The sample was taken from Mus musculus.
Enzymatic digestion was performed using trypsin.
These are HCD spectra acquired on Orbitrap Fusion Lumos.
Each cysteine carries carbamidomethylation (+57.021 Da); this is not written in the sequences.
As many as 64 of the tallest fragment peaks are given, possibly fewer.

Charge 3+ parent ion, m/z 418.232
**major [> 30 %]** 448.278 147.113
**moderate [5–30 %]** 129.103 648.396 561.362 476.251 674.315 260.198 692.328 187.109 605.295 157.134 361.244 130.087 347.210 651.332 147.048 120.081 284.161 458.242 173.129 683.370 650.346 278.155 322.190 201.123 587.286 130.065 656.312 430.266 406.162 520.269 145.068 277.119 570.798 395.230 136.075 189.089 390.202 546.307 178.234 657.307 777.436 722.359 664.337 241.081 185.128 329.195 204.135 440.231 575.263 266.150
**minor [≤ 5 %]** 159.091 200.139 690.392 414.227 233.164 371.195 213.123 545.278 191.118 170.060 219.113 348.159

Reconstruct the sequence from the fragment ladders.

Taking the precursor at m/z 418.232 with its charge of 3+, we get a neutral mass of 1251.674 Da.

y-ion series, C-terminus onward, starting at 19.018 (water plus a proton):
y1 147.113: +128.095 = K
y2 260.198: +113.085 = L/I
y3 361.244: +101.046 = T
y4 448.278: +87.034 = S
y5 561.362: +113.084 = L/I
y6 648.396: +87.034 = S
y7 777.436: +129.040 = E
Between the last y ion and the whole peptide (MH+): 475.25 = a stretch that the mass alone does not identify

Stepping through the b ions from the N-terminus, beginning from a proton (1.007):
b2 200.139: +199.132 = a gap that could be A + K
b3 347.210: +147.071 = F
b4 476.251: +129.041 = E
b5 605.295: +129.044 = E
b6 692.328: +87.033 = S

So far the sequence reads <199.132>FEESLSTLK, with masses in place of the unread parts. Read L as L or I.

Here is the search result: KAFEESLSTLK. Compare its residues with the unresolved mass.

The gap of 199.132 is KA, calculated 199.132.
The whole peptide comes to 1251.671 Da, against 1251.674 measured.

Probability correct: 0.99
Peak assignments:
F immonium: 120.081
y1-H2O: 129.103
y1-NH3: 130.087
y1: 147.113
int(SL-CO): 173.129
int(ST): 189.089
int(AF-CO): 191.118
b2: 200.139
int(SL): 201.123
int(AF): 219.113
y2: 260.198
int(FE): 277.119
b3-H2O: 329.195
b3: 347.210
int(AFE): 348.159
y3: 361.244
int(FEE): 406.162
y4-H2O: 430.266
y4: 448.278
b4-H2O: 458.242
b4: 476.251
b10-NH3^2: 545.278
y5: 561.362
b5-H2O: 587.286
b5: 605.295
y6: 648.396
a6: 664.337
b6-H2O: 674.315
b6: 692.328
y7: 777.436